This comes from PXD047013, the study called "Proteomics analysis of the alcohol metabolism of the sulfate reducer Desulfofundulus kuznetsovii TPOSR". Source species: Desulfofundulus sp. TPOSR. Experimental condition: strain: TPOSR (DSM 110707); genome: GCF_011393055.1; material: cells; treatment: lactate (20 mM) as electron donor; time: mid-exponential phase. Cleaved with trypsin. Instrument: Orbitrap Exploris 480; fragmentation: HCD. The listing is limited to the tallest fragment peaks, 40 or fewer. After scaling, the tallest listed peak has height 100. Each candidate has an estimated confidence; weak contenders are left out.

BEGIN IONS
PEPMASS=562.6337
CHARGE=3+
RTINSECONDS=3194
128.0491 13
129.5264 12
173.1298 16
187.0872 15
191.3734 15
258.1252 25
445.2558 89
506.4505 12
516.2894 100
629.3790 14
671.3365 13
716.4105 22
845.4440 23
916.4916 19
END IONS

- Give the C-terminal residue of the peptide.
  R = arginine.

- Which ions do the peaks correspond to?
  445.2558 y5, 516.2894 y6 +A, 629.3790 y7 +L, 716.4105 y8 +S, 845.4440 y9 +E, 916.4916 y10 +A, 258.1252 b2 +AW, 671.3365 b5 +LNW

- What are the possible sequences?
    AWLNWVAESLAGAAAR	0.99

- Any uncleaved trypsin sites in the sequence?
  The peptide contains none.

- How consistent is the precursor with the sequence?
  The calculated value is m/z 562.6301, and the resulting error is +6.4 ppm.